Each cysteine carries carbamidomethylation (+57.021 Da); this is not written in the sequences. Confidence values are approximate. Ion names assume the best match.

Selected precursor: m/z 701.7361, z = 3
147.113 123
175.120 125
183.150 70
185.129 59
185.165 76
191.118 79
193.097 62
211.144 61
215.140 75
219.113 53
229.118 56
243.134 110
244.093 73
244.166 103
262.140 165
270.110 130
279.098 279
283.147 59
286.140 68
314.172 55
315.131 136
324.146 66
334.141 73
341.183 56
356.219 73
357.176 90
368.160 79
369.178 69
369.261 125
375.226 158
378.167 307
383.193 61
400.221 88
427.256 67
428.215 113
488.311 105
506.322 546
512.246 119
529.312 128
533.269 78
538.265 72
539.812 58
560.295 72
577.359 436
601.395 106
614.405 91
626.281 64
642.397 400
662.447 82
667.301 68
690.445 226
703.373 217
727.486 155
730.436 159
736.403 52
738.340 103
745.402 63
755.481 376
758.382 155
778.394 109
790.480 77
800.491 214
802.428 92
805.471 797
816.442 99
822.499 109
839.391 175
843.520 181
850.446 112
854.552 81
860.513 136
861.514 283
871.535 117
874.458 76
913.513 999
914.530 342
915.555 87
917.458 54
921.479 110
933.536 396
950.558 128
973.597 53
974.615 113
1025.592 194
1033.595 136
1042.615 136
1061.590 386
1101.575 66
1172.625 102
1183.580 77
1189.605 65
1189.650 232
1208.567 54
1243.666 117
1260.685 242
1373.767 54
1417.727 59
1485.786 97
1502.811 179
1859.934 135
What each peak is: 147.113 y1 +K; 262.140 y2 +D; 375.226 y3 +L; 488.311 y4 +L; 601.395 y5 +L; 730.436 y6 +E; 843.520 y7 +I; 1042.615 y9 +QA; 369.261 b3 +RVL; 506.322 b4 +H; 577.359 b5 +A; 690.445 b6 +L; 805.471 b7 +D; 933.536 b8 +Q; 1061.590 b9 +Q; 1189.650 b10 +Q; 1260.685 b11 +A; 1373.767 b12 +I; 1502.811 b13 +E; 1025.592 y9-17; 1172.625 b10-17; 1243.666 b11-17; 1485.786 b13-17; 662.447 a6; 1033.595 a9; 314.172 int(AIE); 356.219 int(IEL); 357.176 int(LDQ); 427.256 int(AIEL); 428.215 int(ALDQ)
First choice: RVLHALDQQQAIELLLDK
Probability: 0.99
Modifications: none; Bond coverage: 15 of 17; Source protein: Transcription termination factor Rho (rho, A0ABY3YY75); Taxon: Streptomyces rimosus; Precursor neutral mass: 2102.186 Da; Order not fixed by the main ion series: R1-L3

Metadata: The sample is from Streptomyces rimosus subsp. rimosus. Sample details: material: cells. Proteins were cut into peptides with trypsin. Instrument for these spectra: Q Exactive HF. Fragment m/z values are singly charged equivalents where a charge could be assigned, and as recorded otherwise.